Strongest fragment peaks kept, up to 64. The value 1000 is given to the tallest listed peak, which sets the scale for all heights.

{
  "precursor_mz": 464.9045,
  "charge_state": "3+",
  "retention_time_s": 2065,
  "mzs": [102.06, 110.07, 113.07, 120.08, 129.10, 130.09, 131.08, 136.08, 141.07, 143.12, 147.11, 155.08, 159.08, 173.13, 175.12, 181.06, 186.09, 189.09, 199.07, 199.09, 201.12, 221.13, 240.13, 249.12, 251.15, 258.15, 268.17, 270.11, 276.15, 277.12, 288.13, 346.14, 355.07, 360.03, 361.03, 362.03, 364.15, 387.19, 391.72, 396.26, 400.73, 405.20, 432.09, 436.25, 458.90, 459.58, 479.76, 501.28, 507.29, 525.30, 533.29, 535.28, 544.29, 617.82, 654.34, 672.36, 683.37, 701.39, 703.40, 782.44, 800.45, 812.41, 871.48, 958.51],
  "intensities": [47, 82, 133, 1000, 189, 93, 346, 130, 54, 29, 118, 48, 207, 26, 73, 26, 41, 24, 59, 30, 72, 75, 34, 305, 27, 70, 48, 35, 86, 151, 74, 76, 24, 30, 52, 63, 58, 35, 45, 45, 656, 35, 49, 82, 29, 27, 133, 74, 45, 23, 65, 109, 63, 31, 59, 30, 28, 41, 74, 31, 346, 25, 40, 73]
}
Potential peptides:
* GTFESAPGIKEEK (confidence 99%)
Molecular formula: C61H97N15O22
Error: -1.1 ppm
Explained intensity: 79%
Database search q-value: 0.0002
Organism: Mus musculus
Neutral mass: 1391.692 Da
Order not shown by the fragments: G1-T2, G8-I9
Ion assignments: {"y1": 147.11, "y2": 276.15, "y3": 405.20, "y4": 533.29, "y6": 703.40, "y7": 800.45, "y7^2+": 400.73, "y8^2+": 436.25, "y9": 958.51, "y9^2+": 479.76, "y10^2+": 544.29, "y11^2+": 617.82, "b2": 159.08, "y1-H2O": 129.10, "y1-NH3": 130.09, "y2-H2O": 258.15, "y3-H2O": 387.19, "y7-H2O": 782.44, "y7-H2O^2+": 391.72, "y10-H2O^2+": 535.28, "b2-H2O": 141.07, "b3-H2O": 288.13, "a2": 131.08, "precursor-H2O^3+": 458.90, "int PG": 155.08, "int TF-CO": 221.13, "int TF": 249.12, "int PGI": 268.17, "int FE": 277.12, "int FES-H2O": 346.14, "int FES": 364.15, "int PGIK": 396.26, "int PGIKE": 525.30, "int PGIKEE": 654.34, "imm. E": 102.06, "imm. F": 120.08}

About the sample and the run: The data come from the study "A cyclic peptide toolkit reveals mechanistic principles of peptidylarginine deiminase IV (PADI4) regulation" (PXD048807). Sample organism: Mus musculus. The sample: strain: E14 mouse embryonic stem cells; material: cell lysate; genotype: stable expression of human PADI4; extract: cyclic peptide pull-down. The digest was prepared with trypsin. Mass spectrometer: Q Exactive. Fragmentation method: HCD.